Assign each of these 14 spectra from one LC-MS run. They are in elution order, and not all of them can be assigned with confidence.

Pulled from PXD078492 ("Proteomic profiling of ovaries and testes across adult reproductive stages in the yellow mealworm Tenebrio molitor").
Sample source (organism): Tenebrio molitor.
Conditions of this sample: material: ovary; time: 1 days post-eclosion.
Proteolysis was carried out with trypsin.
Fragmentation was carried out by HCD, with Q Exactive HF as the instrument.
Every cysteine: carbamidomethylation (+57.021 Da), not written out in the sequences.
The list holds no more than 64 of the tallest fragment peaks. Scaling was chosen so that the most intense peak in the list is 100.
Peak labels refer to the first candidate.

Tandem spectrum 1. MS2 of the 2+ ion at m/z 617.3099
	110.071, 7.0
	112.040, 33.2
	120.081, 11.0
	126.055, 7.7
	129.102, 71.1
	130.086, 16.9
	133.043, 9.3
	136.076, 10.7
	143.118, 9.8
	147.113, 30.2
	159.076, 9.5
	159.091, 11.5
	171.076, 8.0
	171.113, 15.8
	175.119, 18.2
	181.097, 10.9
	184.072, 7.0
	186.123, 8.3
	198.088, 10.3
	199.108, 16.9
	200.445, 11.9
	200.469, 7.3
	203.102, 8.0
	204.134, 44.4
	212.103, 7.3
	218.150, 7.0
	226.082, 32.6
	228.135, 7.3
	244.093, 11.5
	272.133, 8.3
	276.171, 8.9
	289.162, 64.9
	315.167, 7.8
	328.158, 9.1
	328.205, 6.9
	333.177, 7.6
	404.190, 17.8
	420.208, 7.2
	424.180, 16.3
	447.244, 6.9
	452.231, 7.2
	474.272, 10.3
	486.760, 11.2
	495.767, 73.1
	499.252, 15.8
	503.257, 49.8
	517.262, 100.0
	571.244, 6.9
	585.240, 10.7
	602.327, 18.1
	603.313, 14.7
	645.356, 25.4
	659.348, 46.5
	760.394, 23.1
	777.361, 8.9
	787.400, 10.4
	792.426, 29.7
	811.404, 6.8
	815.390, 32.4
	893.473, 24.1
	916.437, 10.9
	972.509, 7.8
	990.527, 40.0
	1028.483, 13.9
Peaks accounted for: 147.113 y1 +K; 204.134 y2 +G; 333.177 y3 +E; 420.208 y4 +S; 517.262 y5 +P; 645.356 y6 +K; 792.426 y7 +F; 893.473 y8 +T; 447.244 y8++; 990.527 y9 +P; 495.767 y9++; 244.093 b2 +(+42.01)-SN; 129.102 y1-H2O; 130.086 y1-NH3; 186.123 y2-H2O; 315.167 y3-H2O; 499.252 y5-H2O; 972.509 y9-H2O; 486.760 y9-H2O++; 226.082 b2-H2O; 424.180 b4-H2O; 171.113 internal PT-CO; 181.097 internal PT-H2O; 199.108 internal PT; 212.103 internal NP; 276.171 internal FK; 474.272 internal PTFK; 120.081 Imm-F
Peptide call: (+42.01)-SNPTFKPSEGK (confidence 99%)
PTMs: acetylation on the N-terminus
Bond coverage: 9 of 10
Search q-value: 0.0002
Measured neutral mass: 1232.605 Da

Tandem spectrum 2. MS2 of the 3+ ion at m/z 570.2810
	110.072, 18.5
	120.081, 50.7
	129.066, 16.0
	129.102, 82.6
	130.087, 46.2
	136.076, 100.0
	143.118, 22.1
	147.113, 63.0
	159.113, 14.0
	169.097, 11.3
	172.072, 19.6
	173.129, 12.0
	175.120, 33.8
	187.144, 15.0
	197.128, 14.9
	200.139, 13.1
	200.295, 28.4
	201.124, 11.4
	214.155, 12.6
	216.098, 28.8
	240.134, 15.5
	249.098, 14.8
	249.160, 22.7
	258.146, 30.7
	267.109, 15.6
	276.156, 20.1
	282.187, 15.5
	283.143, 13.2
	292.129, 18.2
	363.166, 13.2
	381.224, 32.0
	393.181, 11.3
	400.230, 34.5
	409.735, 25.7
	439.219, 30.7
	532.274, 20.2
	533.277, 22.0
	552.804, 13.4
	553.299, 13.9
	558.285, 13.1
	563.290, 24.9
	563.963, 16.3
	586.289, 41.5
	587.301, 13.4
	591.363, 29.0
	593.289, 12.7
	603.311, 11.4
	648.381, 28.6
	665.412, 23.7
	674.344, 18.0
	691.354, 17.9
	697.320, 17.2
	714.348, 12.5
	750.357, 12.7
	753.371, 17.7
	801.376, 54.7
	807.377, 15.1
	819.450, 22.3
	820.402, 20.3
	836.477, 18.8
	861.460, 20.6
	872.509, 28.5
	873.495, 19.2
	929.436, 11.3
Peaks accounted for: 175.120 y1 +R; 400.230 y3 +PQ; 563.290 y4 +Y; 691.354 y5 +Q; 820.402 y6 +E; 593.289 b5; 136.076 Imm-Y
Peptide call: TTYQVPAQEQYPQR (confidence 90%)
PTMs: none
Bond coverage: 6 of 13
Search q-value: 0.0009
Measured neutral mass: 1707.821 Da
Probably mixed in: QIRPIGNGASQFYEK [z=3] - 147.113 y1; 276.156 y2; 439.219 y3; 586.289 y4; 665.412 b6; 714.348 y5; 801.376 y6; 836.477 b8; 929.436 y8

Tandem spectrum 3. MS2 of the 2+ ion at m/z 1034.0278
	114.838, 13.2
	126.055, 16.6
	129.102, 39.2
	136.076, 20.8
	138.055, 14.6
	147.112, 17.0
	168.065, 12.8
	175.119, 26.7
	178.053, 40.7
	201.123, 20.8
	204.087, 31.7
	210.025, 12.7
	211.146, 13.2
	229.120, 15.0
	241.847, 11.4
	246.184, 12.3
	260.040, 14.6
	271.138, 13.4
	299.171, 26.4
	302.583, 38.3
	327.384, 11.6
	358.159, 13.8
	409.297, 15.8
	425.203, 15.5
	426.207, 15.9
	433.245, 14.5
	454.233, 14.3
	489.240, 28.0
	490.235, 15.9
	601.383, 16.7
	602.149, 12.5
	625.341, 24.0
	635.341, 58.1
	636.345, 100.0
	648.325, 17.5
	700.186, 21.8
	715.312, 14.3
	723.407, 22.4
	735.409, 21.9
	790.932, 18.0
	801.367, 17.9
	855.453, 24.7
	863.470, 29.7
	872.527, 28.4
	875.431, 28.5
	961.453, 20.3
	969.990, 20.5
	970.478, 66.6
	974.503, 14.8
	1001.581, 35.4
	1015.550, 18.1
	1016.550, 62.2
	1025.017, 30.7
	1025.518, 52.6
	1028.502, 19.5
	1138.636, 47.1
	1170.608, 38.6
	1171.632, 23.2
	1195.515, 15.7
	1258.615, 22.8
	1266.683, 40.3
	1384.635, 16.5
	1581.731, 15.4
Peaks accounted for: 147.112 y1 +K; 601.383 y5; 872.527 y8 +GTL; 1001.581 y9 +E; 1138.636 y10 +H; 1266.683 y11 +Q; 790.932 y14++ +SNI; 855.453 y15++ +E; 229.120 b2 +DL; 358.159 b3 +E; 801.367 b7; 1195.515 b10 +QHE; 129.102 y1-H2O; 625.341 y11-NH3++; 201.123 a2; 1025.017 parent-H2O++; 1025.518 parent-NH3++; 299.171 internal LAN
Peptide call: DLEESNIQHEGTLANLRK (confidence 99%)
PTMs: none
Bond coverage: 9 of 17
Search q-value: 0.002
Measured neutral mass: 2066.041 Da

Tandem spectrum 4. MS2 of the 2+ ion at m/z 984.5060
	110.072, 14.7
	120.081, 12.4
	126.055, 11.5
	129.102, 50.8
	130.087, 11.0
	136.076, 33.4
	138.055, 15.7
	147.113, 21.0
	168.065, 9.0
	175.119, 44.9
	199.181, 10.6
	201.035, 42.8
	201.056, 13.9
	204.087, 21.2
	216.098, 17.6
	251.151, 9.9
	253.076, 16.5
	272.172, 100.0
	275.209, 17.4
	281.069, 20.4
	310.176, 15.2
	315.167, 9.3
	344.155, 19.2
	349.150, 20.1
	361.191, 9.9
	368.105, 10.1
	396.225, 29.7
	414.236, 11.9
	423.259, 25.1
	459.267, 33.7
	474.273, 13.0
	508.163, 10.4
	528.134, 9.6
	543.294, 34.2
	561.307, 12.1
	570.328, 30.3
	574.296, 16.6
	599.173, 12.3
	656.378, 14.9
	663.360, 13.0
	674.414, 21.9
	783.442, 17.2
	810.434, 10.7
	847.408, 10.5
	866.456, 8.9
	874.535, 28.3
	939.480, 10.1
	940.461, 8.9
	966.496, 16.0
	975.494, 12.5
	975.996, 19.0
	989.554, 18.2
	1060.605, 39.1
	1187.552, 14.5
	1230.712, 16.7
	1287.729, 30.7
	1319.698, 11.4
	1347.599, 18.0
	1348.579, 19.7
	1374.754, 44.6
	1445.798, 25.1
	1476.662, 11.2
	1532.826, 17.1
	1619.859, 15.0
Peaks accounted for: 147.113 y1 +K; 275.209 y2 +K; 674.414 y6; 874.535 y8 +SI; 989.554 y9 +D; 1060.605 y10 +A; 1230.712 y12 +GI; 1287.729 y13 +G; 1374.754 y14 +S; 1445.798 y15 +A; 1532.826 y16 +S; 1619.859 y17 +S; 810.434 y17++; 349.150 b3 +YGQ; 129.102 y1-H2O; 130.087 y1-NH3; 975.494 parent-H2O++; 975.996 parent-NH3++; 216.098 internal ASG; 315.167 internal SGGI; 136.076 Imm-Y
Peptide call: YGQSSASGGIADSITNALKK (confidence 99%)
PTMs: none
Bond coverage: 12 of 19
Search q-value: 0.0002
Measured neutral mass: 1966.997 Da

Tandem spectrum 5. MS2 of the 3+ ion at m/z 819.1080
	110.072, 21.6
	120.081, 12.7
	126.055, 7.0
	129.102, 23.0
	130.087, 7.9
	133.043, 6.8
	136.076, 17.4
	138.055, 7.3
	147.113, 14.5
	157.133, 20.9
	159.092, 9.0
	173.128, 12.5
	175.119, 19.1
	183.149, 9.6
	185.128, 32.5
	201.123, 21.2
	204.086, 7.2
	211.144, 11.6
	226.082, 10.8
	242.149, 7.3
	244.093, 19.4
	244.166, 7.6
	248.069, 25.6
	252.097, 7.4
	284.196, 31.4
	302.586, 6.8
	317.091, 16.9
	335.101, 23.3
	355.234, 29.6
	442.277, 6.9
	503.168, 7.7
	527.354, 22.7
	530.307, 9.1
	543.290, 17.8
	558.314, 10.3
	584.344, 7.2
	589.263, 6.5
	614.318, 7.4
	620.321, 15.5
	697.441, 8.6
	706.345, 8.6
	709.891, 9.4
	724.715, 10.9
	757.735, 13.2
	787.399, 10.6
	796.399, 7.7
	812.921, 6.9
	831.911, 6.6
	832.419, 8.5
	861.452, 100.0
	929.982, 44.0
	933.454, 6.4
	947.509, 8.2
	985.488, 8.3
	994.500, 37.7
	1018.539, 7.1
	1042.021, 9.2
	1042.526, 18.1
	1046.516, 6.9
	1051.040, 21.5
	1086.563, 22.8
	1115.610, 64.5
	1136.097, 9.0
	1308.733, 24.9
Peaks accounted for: 175.119 y1 +R; 812.921 y14++; 861.452 y15++ +P; 929.982 y16++ +H; 994.500 y17++ +E; 1051.040 y18++ +I; 1086.563 y19++ +A; 724.715 y19+++; 1136.097 y20++ +V; 757.735 y20+++; 185.128 b2 +AI; 284.196 b3 +V; 355.234 b4 +A; 933.454 y8-NH3; 985.488 y17-H2O++; 1042.526 y18-NH3++; 157.133 a2; 173.128 internal IS-CO; 201.123 internal IS; 110.072 Imm-H; 120.081 Imm-F; 136.076 Imm-Y
Peptide call: AIVAIEHPSEVFVISSRPYGQR (confidence 90%)
PTMs: none
Bond coverage: 8 of 21
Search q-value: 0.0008
Measured neutral mass: 2454.302 Da

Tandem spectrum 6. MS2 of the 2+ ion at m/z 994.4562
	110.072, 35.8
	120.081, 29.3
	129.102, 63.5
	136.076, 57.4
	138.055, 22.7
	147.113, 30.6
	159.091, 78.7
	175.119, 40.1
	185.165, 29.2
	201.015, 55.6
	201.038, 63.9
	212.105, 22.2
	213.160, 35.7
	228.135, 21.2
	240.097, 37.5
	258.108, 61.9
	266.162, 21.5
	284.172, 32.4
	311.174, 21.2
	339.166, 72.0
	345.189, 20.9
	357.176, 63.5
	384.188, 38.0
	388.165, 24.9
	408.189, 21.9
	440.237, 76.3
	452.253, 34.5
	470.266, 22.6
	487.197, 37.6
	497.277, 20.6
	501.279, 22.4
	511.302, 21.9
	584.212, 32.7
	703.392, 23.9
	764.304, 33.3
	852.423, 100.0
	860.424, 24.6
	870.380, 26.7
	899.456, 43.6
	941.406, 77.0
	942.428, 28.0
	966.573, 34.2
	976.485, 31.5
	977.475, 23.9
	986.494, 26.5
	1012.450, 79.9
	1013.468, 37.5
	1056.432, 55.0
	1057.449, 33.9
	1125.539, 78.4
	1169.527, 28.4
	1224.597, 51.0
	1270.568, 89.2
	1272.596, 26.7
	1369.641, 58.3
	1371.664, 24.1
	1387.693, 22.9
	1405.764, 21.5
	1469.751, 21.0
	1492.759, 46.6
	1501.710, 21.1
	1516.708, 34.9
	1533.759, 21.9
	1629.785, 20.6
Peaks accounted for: 147.113 y1 +K; 284.172 y2 +H; 511.302 y4 +QV; 852.423 y7 +PED; 1012.450 y8 +C; 1125.539 y9 +I; 1224.597 y10 +V; 1387.693 y11 +Y; 1501.710 y12 +N; 487.197 b5; 764.304 b7 +NY; 129.102 y1-H2O; 266.162 y2-H2O; 1369.641 y11-H2O; 584.212 b6-NH3; 110.072 Imm-H; 136.076 Imm-Y; 159.091 Imm-W
Peptide call: DGGWANYVICPEDQVHK (confidence 99%)
PTMs: only the fixed ones
Bond coverage: 9 of 16
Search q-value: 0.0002
Measured neutral mass: 1986.898 Da

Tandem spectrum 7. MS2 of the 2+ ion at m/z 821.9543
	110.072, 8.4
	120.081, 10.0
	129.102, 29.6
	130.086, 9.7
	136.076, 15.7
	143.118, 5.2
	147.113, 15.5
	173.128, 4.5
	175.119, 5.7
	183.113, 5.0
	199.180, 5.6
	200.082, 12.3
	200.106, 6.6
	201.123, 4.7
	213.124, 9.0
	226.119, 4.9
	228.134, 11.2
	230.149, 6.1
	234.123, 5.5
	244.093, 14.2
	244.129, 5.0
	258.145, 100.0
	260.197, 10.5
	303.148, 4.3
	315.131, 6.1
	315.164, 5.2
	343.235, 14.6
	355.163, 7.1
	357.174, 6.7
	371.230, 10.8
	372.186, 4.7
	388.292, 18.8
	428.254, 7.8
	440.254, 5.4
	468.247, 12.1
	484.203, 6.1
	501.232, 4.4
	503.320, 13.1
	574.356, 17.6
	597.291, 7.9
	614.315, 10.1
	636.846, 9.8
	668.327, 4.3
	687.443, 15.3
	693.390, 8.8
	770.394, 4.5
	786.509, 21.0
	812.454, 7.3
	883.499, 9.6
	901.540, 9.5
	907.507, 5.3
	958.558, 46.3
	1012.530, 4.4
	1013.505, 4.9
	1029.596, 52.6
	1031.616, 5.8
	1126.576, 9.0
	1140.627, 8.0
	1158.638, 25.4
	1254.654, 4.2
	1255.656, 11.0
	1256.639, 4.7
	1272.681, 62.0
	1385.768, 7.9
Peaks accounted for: 147.113 y1 +K; 260.197 y2 +I; 388.292 y3 +K; 503.320 y4 +D; 574.356 y5 +A; 687.443 y6 +L; 786.509 y7 +V; 901.540 y8 +D; 958.558 y9 +G; 1029.596 y10 +A; 1158.638 y11 +E; 1272.681 y12 +N; 636.846 y12++; 1385.768 y13 +I; 693.390 y13++; 258.145 b3 +SGL; 371.230 b4 +I; 614.315 b6 +NE; 129.102 y1-H2O; 130.086 y1-NH3; 1140.627 y11-H2O; 1255.656 y12-NH3; 468.247 b5-NH3; 597.291 b6-NH3; 668.327 b7-NH3; 230.149 a3; 343.235 a4; 228.134 internal IN; 244.093 internal NE; 244.129 internal DK; 315.131 internal NEA; 315.164 internal ADK
Peptide call: SGLINEAGDVLADKIK (confidence 99%)
PTMs: none
Bond coverage: 13 of 15
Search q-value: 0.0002
Measured neutral mass: 1641.894 Da

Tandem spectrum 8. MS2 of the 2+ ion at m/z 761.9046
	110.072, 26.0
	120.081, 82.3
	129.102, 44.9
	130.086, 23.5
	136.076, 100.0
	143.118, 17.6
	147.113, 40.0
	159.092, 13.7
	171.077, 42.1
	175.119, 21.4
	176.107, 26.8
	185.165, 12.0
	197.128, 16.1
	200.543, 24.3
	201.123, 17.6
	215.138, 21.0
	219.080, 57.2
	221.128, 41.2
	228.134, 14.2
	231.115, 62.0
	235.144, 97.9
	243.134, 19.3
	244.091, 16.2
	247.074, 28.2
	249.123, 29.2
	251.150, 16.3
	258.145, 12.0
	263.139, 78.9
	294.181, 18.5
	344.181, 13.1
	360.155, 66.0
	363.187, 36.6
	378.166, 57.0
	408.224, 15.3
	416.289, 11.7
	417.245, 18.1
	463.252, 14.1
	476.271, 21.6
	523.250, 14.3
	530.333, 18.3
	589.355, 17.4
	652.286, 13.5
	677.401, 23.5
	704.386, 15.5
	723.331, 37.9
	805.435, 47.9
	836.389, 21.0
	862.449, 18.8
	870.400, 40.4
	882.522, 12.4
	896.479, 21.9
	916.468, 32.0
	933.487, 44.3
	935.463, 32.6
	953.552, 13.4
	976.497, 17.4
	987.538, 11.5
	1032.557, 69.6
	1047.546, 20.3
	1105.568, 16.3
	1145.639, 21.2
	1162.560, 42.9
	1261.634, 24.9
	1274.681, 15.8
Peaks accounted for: 147.113 y1 +K; 363.187 y3 +SE; 476.271 y4 +L; 589.355 y5 +L; 704.386 y6 +D; 805.435 y7 +T; 933.487 y8 +Q; 1032.557 y9 +V; 1145.639 y10 +I; 1274.681 y11 +E; 249.123 b2 +FT; 378.166 b3 +E; 1047.546 b9; 129.102 y1-H2O; 130.086 y1-NH3; 258.145 y2-H2O; 344.181 y6-NH3++; 916.468 y8-NH3; 231.115 b2-H2O; 360.155 b3-H2O; 221.128 a2; 120.081 Imm-F
Peptide call: FTEIVQTDLLSEK (confidence 99%)
PTMs: none
Bond coverage: 10 of 12
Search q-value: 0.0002
Measured neutral mass: 1521.795 Da
Probably mixed in: VYVDANTETDAVVK [z=2] - 263.139 b2; 416.289 y4; 862.449 y8; 976.497 y9; 1162.560 y11; 1261.634 y12

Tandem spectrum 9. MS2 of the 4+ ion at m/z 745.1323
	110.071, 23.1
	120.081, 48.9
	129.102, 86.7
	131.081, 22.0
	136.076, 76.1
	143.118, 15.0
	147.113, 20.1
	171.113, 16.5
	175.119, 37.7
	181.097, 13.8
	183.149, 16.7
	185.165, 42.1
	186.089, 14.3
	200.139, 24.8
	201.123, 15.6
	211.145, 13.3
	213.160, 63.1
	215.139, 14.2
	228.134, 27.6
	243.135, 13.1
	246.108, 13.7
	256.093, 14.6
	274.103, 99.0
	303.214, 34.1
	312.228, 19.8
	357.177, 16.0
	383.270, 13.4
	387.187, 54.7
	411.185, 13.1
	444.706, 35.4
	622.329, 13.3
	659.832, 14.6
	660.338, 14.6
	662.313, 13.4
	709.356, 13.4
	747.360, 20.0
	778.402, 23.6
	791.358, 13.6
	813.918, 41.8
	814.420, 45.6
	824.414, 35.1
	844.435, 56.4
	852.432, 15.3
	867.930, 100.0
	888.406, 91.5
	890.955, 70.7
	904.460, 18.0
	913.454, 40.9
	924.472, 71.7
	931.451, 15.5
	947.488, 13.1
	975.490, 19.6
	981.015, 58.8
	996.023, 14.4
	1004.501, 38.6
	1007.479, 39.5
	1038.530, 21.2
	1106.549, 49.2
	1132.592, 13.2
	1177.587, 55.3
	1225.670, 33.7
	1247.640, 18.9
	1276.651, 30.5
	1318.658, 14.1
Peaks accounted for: 175.119 y1 +R; 303.214 y2 +K; 662.313 y5 +DED; 791.358 y6 +E; 888.406 y7 +P; 444.706 y7++; 778.402 b13++; 813.918 b14++ +A; 890.955 b16++ +PG; 996.023 b18++ +PL; 110.071 Imm-H; 120.081 Imm-F; 136.076 Imm-Y; 814.420 b14++ iso1
Peptide call: YILRPDFLAHAEEAPGPLVPEDEDKR (confidence 90%)
PTMs: none
Bond coverage: 9 of 25
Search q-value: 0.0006
Measured neutral mass: 2976.500 Da

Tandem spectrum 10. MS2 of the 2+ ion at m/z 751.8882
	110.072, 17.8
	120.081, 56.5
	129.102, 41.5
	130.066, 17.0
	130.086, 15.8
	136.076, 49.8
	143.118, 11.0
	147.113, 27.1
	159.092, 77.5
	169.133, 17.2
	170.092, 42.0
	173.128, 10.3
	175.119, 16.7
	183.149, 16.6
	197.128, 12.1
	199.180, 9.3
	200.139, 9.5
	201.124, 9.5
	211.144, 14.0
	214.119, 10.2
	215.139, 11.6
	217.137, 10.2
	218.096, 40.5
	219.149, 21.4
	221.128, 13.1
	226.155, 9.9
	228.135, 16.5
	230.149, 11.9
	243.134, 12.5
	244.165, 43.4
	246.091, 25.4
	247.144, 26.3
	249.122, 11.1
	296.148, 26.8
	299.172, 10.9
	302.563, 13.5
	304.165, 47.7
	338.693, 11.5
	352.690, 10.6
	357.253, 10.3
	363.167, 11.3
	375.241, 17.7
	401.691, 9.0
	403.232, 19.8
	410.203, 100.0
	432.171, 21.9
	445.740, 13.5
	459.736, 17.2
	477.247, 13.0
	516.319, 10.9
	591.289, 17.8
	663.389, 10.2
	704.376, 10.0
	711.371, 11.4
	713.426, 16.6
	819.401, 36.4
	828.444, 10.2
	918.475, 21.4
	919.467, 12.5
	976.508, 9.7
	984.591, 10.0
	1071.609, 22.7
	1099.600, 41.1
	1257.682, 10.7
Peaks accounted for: 147.113 y1 +K; 244.165 y2 +P; 357.253 y3 +L; 984.591 y9; 1071.609 y10 +S; 1257.682 y11 +W; 246.091 b2 +NM; 432.171 b3 +W; 129.102 y1-H2O; 130.086 y1-NH3; 226.155 y2-H2O; 218.096 a2; 299.172 internal NLA; 159.092 Imm-W
Peptide call: NMWSTEVNLALPK (confidence 99%)
PTMs: none
Bond coverage: 6 of 12
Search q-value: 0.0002
Measured neutral mass: 1501.762 Da

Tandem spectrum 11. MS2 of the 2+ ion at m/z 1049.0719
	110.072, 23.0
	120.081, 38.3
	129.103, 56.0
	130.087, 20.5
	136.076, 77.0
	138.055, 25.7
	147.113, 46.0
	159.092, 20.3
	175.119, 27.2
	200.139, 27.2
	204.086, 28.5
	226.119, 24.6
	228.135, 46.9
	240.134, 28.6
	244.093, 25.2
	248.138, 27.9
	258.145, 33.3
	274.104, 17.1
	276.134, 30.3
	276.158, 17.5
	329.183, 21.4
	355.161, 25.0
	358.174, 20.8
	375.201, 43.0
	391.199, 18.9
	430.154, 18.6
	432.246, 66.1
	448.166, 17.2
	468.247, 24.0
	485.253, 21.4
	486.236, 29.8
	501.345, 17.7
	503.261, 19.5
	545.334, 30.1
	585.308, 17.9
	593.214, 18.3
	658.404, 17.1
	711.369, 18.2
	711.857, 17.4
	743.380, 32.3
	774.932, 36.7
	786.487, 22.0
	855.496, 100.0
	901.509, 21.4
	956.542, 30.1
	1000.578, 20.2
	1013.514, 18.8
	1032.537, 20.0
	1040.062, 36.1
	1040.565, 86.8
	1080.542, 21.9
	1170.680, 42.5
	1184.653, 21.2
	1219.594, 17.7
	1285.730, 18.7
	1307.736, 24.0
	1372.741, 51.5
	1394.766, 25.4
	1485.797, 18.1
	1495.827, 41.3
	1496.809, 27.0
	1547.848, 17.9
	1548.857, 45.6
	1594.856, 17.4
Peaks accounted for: 147.113 y1 +K; 276.158 y2 +E; 432.246 y4 +GV; 545.334 y5 +L; 658.404 y6 +L; 786.487 y7 +Q; 901.509 y8 +D; 1000.578 y9 +V; 1170.680 y11 +GI; 1307.736 y12 +H; 1394.766 y13 +S; 1495.827 y14 +T; 1594.856 y15 +V; 276.134 b2 +QF; 375.201 b3 +V; 503.261 b4 +Q; 129.103 y1-H2O; 130.087 y1-NH3; 258.145 y2-H2O; 358.174 b3-NH3; 485.253 b4-H2O; 486.236 b4-NH3; 585.308 b5-NH3; 1080.542 b10-NH3; 711.369 b13-H2O++; 711.857 b13-NH3++; 248.138 a2; 1040.062 parent-H2O++; 1040.565 parent-NH3++; 200.139 internal VQ-CO; 228.135 internal VQ; 244.093 internal DQ; 329.183 internal QVT; 110.072 Imm-H; 120.081 Imm-F
Peptide call: QFVQVTSHGIVDQLLGVEK (confidence 99%)
PTMs: none
Bond coverage: 15 of 18
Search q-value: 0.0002
Measured neutral mass: 2096.129 Da

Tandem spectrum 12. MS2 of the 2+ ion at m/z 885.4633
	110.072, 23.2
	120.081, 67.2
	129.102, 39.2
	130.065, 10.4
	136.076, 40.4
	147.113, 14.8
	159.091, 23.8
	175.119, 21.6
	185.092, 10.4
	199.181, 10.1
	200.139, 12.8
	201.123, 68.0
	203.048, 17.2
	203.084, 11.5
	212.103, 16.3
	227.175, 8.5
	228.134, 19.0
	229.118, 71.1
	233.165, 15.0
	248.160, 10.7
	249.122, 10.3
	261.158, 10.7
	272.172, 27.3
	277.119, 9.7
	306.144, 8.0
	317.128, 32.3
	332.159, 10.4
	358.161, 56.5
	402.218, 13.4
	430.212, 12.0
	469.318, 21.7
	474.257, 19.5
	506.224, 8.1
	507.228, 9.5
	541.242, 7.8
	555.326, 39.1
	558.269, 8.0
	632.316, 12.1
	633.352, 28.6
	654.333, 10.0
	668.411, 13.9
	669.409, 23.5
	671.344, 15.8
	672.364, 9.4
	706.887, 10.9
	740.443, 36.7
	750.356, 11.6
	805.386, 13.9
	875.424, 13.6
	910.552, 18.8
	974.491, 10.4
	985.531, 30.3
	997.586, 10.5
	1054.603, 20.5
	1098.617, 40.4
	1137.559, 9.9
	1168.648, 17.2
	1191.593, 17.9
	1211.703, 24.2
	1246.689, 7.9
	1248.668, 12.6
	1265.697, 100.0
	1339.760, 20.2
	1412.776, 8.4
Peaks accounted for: 175.119 y1 +R; 272.172 y2 +P; 669.409 y6; 740.443 y7 +A; 910.552 y9 +GI; 997.586 y10 +S; 1054.603 y11 +G; 1168.648 y12 +N; 1265.697 y13 +P; 633.352 y13++; 1412.776 y14 +F; 706.887 y14++; 229.118 b2 +DI; 358.161 b3 +E; 1248.668 y13-NH3; 201.123 a2; 200.139 internal NI-CO; 212.103 internal PN; 228.134 internal NI; 249.122 internal EF-CO; 277.119 internal EF; 120.081 Imm-F
Peptide call: DIEFPNGSGIALGNIPR (confidence 99%)
PTMs: none
Bond coverage: 11 of 16
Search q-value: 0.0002
Measured neutral mass: 1768.912 Da
Probably mixed in: AMNIQIITSEIPSPVR [z=2] - 203.084 b2; 317.128 b3; 430.212 b4; 555.326 y5; 558.269 b5; 668.411 y6; 985.531 y9; 1098.617 y10; 1211.703 y11; 1339.760 y12

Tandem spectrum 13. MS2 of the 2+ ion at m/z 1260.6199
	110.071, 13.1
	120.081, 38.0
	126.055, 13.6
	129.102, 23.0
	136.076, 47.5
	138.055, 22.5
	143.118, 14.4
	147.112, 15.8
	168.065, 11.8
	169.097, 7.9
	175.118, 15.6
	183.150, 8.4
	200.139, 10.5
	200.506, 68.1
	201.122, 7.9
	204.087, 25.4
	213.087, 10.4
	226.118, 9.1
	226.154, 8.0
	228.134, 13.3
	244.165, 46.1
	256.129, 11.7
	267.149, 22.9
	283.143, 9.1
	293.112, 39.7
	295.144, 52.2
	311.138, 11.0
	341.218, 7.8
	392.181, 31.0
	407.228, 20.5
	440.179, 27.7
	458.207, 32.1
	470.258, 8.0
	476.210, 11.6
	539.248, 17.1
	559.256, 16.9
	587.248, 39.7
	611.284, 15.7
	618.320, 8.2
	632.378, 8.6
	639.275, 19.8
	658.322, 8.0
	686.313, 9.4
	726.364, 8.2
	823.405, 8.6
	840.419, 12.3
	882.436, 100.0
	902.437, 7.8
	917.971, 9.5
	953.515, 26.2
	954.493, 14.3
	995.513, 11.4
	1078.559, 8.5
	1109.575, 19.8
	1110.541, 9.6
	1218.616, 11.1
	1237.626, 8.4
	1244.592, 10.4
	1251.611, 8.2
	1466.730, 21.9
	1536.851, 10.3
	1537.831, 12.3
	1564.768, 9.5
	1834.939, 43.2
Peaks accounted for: 147.112 y1 +K; 244.165 y2 +P; 407.228 y3 +Y; 882.436 y7; 995.513 y8 +I; 1109.575 y9 +N; 1237.626 y10 +Q; 1466.730 y12 +TQ; 1834.939 y16; 917.971 y16++; 295.144 b2 +FF; 458.207 b3 +Y; 587.248 b4 +E; 686.313 b5 +V; 129.102 y1-H2O; 226.154 y2-H2O; 267.149 a2; 559.256 a4; 658.322 a5; 1251.611 parent-H2O++; 169.097 internal PA; 200.139 internal NI-CO; 201.122 internal SL; 228.134 internal NI; 256.129 internal PAS; 283.143 internal FY-CO; 293.112 internal YE; 311.138 internal FY; 392.181 internal YEV; 440.179 internal FYE; 470.258 internal PASLT; 476.210 internal PTNY; 539.248 internal FYEV; 639.275 internal PTNYY; 120.081 Imm-F; 136.076 Imm-Y
Peptide call: FFYEVPASLTQQNIPTNYYPK (confidence 90%)
PTMs: none
Bond coverage: 12 of 20
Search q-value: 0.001
Measured neutral mass: 2519.225 Da

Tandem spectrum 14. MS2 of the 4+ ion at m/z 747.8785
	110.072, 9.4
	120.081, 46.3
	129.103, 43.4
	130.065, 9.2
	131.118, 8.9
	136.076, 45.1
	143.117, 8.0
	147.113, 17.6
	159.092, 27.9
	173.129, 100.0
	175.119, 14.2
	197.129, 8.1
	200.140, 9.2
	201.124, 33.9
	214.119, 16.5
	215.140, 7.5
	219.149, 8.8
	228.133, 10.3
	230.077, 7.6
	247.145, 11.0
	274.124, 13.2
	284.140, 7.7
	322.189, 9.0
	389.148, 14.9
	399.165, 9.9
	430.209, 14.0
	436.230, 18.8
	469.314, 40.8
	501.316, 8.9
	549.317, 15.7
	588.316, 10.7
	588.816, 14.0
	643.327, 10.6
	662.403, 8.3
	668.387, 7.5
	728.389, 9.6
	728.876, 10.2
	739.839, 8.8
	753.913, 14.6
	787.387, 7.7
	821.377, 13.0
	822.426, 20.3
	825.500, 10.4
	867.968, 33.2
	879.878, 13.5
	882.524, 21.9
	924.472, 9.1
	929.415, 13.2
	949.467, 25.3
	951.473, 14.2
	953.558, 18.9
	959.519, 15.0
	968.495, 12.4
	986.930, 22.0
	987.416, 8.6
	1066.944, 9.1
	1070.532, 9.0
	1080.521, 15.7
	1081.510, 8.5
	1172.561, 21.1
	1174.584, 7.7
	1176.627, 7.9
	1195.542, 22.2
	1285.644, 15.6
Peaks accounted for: 147.113 y1 +K; 1172.561 y10; 1285.644 y11 +I; 643.327 y11++; 201.124 b2 +TV; 787.387 b7; 129.103 y1-H2O; 173.129 a2; 120.081 Imm-F
Peptide call: TVEEAKEFIDASNVAVIGFFKDQTSDK (confidence 60%)
Measured neutral mass: 2987.485 Da